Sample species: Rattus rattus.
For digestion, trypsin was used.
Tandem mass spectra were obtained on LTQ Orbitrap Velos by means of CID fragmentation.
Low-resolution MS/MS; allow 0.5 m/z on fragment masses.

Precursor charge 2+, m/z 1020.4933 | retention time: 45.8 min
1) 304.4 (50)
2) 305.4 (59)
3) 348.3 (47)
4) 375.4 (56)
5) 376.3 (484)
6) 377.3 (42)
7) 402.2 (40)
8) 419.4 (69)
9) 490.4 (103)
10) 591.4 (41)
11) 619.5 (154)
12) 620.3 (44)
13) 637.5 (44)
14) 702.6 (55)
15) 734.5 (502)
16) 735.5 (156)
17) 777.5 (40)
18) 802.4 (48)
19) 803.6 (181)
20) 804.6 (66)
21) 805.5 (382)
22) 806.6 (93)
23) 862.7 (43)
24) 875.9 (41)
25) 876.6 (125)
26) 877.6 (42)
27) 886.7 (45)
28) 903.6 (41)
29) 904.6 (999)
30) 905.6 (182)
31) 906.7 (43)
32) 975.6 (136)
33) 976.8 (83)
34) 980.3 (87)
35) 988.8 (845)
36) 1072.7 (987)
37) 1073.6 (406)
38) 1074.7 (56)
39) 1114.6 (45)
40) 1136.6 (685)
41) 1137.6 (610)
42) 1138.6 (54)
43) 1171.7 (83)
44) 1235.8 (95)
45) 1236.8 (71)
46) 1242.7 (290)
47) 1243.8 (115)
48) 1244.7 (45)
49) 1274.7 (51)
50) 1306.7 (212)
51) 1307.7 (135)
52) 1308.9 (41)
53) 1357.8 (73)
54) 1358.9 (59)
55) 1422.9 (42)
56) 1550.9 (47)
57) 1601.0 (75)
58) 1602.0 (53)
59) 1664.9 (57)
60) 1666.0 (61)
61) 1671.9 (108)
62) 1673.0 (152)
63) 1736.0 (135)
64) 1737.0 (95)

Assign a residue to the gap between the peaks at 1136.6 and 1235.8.
A difference of 99.2 is observed; it matches valine (V), residue mass 99.1.

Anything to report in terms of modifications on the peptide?
Yes, it carries an iTRAQ 8-plex tag on the N-terminus, carbamidomethylation on C9 and oxidation on M10.

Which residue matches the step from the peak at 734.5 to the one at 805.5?
The interval measures 71.0 and matches alanine (A), residue mass 71.0.

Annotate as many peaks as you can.
419.4,y(3)
1136.6,y(9)
1235.8,y(10)
1306.7,y(11)
1550.9,y(13)
1664.9,y(14)
376.3,b(1)
490.4,b(2)
734.5,b(4)
805.5,b(5)
904.6,b(6)
1114.6,b(8)
1274.7,b(9)
402.2,y(3)-NH3
348.3,a(1)
591.4,a(3)
777.5,a(5)
876.6,a(6)
619.5,y(5) or b(3)
377.3,b(1) isotope
735.5,b(4) isotope
806.6,b(5) isotope
905.6,b(6) isotope
1137.6,y(9) isotope
1236.8,y(10) isotope
1307.7,y(11) isotope
1666.0,y(14) isotope

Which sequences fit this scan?
[+304.2054]-ANEDAVPLC[+57.0215]M[+15.9949]AEFPR
Reliability: 99%

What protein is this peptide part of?
Alpha-ketoglutarate-dependent dioxygenase FTO (Fto, Q2A121, Rattus norvegicus), residues 163 to 177; it is shared, with other genes numbering 1.

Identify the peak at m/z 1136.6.
The ion at m/z 1136.6 is y(9), corresponding to the last 9 residues (PLCMAEFPR), charge 1+.

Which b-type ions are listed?
b1, b2, b4, b5, b6, b8 and b9.

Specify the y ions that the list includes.
y3, y9, y10, y11, y13 and y14.